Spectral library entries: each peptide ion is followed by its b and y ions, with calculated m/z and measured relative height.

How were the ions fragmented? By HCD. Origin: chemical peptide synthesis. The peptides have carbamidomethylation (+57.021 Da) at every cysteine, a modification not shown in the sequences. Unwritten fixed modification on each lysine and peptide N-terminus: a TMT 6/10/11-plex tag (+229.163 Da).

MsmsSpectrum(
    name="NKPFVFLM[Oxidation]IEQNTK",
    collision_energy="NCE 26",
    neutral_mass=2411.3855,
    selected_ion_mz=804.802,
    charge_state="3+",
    mz=np.array([351.239,360.216,376.276,473.300,477.323,522.834,554.797,591.366,596.368,611.339,652.910,719.425,726.428,782.970,847.491,848.468,911.521,961.552,968.542,1019.066,1108.587,1221.671]),
    intensity=np.array([4,7,25,7,25,25,11,39,29,7,68,43,100,89,79,71,29,18,14,11,11,4]),
    annotation=["b2^2+","y4^2+","y1","b4^2+","y2","b5^2+","y7^2+","y3","b6^2+","y8^2+","b7^2+","y4","b8^2+","b9^2+","b10^2+","y5","b11^2+","y6","b12^2+","b13^2+","y7","y8"]
)

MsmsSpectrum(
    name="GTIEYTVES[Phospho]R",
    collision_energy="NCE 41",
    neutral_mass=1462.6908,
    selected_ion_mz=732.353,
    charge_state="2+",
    mz=np.array([175.119,287.192,388.239,501.323,630.366,793.429,894.477]),
    intensity=np.array([38,23,55,45,100,30,16]),
    annotation=["y1","b1","b2","b3","b4","b5","b6"]
)

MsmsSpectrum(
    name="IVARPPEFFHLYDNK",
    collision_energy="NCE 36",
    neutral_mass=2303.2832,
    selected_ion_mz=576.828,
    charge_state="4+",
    mz=np.array([335.234,343.254,376.276,384.708,442.323,475.273,490.319,496.808,509.780,512.968,513.360,567.322,570.342,605.346,605.665,643.877,669.461,712.406,768.409,768.948,818.422,881.493,907.993,992.609,1018.552,1139.677,1286.746]),
    intensity=np.array([5,5,18,2,3,15,33,9,2,3,2,1,25,44,5,100,1,63,49,6,2,9,1,1,1,2,6]),
    annotation=["b4^2+","b1","y1","y4^2+","b2","b10^3+","y2","b7^2+","y6^2+","b11^3+","b3","b12^3+","b8^2+","y3","b13^3+","b9^2+","b4","b10^2+","y4","b11^2+","y11^2+","y5","b13^2+","b7","y6","b8","b9"]
)

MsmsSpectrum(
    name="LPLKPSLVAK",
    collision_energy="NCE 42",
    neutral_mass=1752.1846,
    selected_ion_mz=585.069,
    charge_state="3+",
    mz=np.array([343.254,376.276,440.307,447.313,455.828,546.381,547.871,553.391,600.908,604.413,653.947,657.450,659.465,705.976,746.497,843.550,910.649]),
    intensity=np.array([100,59,6,42,28,25,11,9,18,11,6,8,10,56,8,67,3]),
    annotation=["b1","y1","b2","y2","b4^2+","y3","b6^2+","b3","y7^2+","b7^2+","b8^2+","y8^2+","y4","y9^2+","y5","y6","b4"]
)

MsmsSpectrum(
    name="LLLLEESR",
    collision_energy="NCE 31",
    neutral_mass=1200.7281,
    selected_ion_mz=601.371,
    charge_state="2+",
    mz=np.array([175.119,262.151,343.254,391.194,456.338,520.236,569.422,633.320,682.506,746.404,811.549,859.488,940.592,1027.624]),
    intensity=np.array([20,100,28,22,23,5,29,11,29,17,43,34,64,10]),
    annotation=["y1","y2","b1","y3","b2","y4","b3","y5","b4","y6","b5","y7","b6","b7"]
)

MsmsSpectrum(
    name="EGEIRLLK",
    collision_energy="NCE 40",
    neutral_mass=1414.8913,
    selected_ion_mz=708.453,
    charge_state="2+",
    mz=np.array([359.213,376.276,379.776,407.735,416.234,436.318,464.277,489.360,500.839,520.819,529.350,545.277,602.444,658.361,758.545,814.462,871.629,927.546,1000.672,1040.630,1057.693]),
    intensity=np.array([44,97,6,21,21,75,5,51,3,9,87,100,59,33,6,36,45,9,3,31,42]),
    annotation=["b1","y1","y4^2+","b5^2+","b2","y5^2+","b6^2+","y2","y6^2+","b7^2+","y7^2+","b3","y3","b4","y4","b5","y5","b6","y6","b7","y7"]
)

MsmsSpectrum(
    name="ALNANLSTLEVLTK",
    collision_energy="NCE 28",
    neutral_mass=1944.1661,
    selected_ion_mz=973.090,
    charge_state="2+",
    mz=np.array([301.207,376.276,414.291,477.323,528.334,590.407,599.371,689.476,713.414,818.518,826.498,913.530,931.603,1014.578,1032.650,1119.682,1127.662,1232.766,1256.705,1346.809,1355.773,1417.846,1468.857,1531.889,1569.905,1644.973]),
    intensity=np.array([75,100,75,100,58,100,75,75,67,50,83,50,33,33,33,92,42,33,50,33,50,25,42,42,17,17]),
    annotation=["b1","y1","b2","y2","b3","y3","b4","y4","b5","y5","b6","b7","y6","b8","y7","y8","b9","y9","b10","y10","b11","y11","b12","y12","b13","y13"]
)

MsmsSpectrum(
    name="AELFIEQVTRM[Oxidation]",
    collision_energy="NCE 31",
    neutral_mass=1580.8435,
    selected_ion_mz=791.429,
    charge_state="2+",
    mz=np.array([166.053,301.207,322.154,423.202,430.250,522.270,543.334,650.329,690.402,708.906,779.372,803.486,892.456,932.529,1039.524,1060.588,1152.608,1159.656,1260.704,1281.651]),
    intensity=np.array([10,46,3,7,76,4,53,27,59,100,13,53,12,50,13,24,9,21,8,5]),
    annotation=["y1","b1","y2","y3","b2","y4","b3","y5","b4","b10^2+","y6","b5","y7","b6","y8","b7","y9","b8","b9","y10"]
)

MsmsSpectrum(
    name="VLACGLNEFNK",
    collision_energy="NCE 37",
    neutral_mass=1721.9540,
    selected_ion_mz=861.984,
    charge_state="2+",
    mz=np.array([329.239,376.276,442.323,490.319,513.360,637.387,673.390,730.412,766.430,843.496,880.473,957.539,993.557,1050.578,1086.582,1210.609,1233.650,1281.646,1347.693,1394.730]),
    intensity=np.array([100,36,65,30,39,28,17,22,13,14,18,12,5,14,13,12,4,12,4,12]),
    annotation=["b1","y1","b2","y2","b3","y3","b4","b5","y4","b6","y5","b7","y6","y7","b8","y8","b9","y9","b10","y10"]
)

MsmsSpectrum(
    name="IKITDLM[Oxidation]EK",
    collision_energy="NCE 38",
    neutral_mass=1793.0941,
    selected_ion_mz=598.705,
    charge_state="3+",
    mz=np.array([343.254,350.760,376.276,407.302,457.826,505.318,515.339,571.881,765.438,1029.671]),
    intensity=np.array([9,13,17,13,9,13,100,17,4,4]),
    annotation=["b1","b2^2+","y1","b3^2+","b4^2+","y2","b5^2+","b6^2+","y4","b5"]
)